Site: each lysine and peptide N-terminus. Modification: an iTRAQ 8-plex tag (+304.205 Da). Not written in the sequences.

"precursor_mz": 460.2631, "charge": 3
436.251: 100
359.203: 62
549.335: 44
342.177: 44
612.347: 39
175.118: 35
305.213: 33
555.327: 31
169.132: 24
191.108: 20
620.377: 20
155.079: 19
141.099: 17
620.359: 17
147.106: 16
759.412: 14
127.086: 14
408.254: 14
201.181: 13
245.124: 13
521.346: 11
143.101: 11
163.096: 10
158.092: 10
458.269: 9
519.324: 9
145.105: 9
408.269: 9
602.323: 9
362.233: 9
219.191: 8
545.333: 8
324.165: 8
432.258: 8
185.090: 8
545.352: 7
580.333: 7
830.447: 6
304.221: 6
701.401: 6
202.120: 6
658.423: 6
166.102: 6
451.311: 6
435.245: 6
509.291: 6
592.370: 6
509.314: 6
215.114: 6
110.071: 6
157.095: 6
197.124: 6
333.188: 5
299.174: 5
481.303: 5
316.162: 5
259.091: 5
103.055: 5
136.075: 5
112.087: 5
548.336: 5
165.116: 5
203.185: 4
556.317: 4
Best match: MIAFGPVPSR (confidence 0.99)
Chemical formula: C56[13C]7H103N16[15N]O15S | Calculated mass: 1377.7745 Da | Precursor error: -5.1 ppm | Matched intensity: 61% | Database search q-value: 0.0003 | Protein: Radical SAM core domain-containing protein (TEU_10210, A0A097QW23) | Precursor neutral mass: 1377.767 Da | Order taken from the database: P8-S9
Assignments:
| m/z | ion |
|---|---|
| 175.118 | y1 |
| 359.203 | y3 |
| 458.269 | y4 |
| 555.327 | y5 |
| 612.347 | y6 |
| 759.412 | y7 |
| 830.447 | y8 |
| 436.251 | b1 |
| 549.335 | b2 |
| 620.377 | b3 |
| 158.092 | y1-NH3 |
| 245.124 | y2-NH3 |
| 342.177 | y3-NH3 |
| 408.254 | a1 |
| 521.346 | a2 |
| 592.370 | a3 |
| 127.086 | internal GP-CO |
| 155.079 | internal GP |
| 157.095 | internal PS-CO |
| 185.090 | internal PS |
| 112.087 | imm(R-NH3) |
| 305.213 | intact tag |

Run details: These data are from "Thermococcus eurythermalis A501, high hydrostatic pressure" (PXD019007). The material is from Thermococcus eurythermalis. The sample: strain: A501; material: cells; medium: Thermococcales rich medium; genome: CP008887-CP008888. Digestion of the proteins employed trypsin. Mass spectrometer used: TripleTOF 5600.